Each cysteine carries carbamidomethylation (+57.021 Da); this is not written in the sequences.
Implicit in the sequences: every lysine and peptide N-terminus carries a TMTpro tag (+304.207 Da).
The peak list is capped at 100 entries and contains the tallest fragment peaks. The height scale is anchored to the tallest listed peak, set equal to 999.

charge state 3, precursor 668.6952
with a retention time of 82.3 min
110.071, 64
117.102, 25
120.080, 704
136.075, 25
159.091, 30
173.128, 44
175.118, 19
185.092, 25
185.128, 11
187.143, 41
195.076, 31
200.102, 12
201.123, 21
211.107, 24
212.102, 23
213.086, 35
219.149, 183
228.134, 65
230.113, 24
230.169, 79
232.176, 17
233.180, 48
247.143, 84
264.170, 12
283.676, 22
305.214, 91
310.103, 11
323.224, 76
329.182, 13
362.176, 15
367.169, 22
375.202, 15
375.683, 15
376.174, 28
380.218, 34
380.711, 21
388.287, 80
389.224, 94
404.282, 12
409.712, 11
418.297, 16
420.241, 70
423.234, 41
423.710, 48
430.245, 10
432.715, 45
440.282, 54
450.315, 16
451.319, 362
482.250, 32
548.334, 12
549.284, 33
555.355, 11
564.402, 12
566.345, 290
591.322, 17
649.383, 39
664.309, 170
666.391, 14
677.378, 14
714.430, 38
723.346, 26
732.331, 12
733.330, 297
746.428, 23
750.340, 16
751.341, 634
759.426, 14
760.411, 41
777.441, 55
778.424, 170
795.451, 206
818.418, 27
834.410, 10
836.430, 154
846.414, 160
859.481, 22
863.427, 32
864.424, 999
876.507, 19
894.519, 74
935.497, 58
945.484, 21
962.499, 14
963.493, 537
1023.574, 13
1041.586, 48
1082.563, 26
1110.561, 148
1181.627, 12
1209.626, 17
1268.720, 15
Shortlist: {"N(deam)EDSLVFVQTDK": 0.99}
Elemental formula: C76[13C]14H144N16[15N]4O30 | Calculated mass: 2003.0708 Da | Mass error: -3.5 ppm | Explained intensity: 81% | Backbone bonds with an ion: 10 of 11 | Source protein: Alpha-2-macroglobulin (A2M, P01023) | Taxon: Homo sapiens | Precursor neutral mass: 2003.064 Da | Order taken from the database: Q9-T10
What each peak is: b5 at 864.424; immonium F at 120.080; b4 at 751.341; b6 at 963.493; y1 at 451.319; b4-H2O at 733.330; y2 at 566.345; y4 at 795.451; internal-VF-CO at 219.149; b3 at 664.309; y4-NH3 at 778.424; b5-H2O at 846.414; a5 at 836.430; b7 at 1110.561; y4-H2O²⁺ at 389.224; tag ion at 305.214; internal-VF at 247.143; y5 at 894.519; b1 at 420.241; internal-VQ at 228.134; a6 at 935.497; y4-H2O at 777.441; y6 at 1041.586; internal-SL-CO at 173.128; y3-H2O at 649.383; b2 at 549.284; a4 at 723.346; a7 at 1082.563; internal-QT at 230.113; internal-QT-H2O at 212.102; y2²⁺ at 283.676; b6-H2O at 945.484; internal-SL at 201.123; y5-H2O at 876.507; b8 at 1209.626; internal-FVQ at 375.202; y6-H2O at 1023.574; internal-VQT at 329.182; y2-H2O at 548.334; a8 at 1181.627

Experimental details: Sample origin: Homo sapiens. Proteins were cut into peptides with trypsin. Instrument and fragmentation method: Orbitrap Exploris 480, HCD.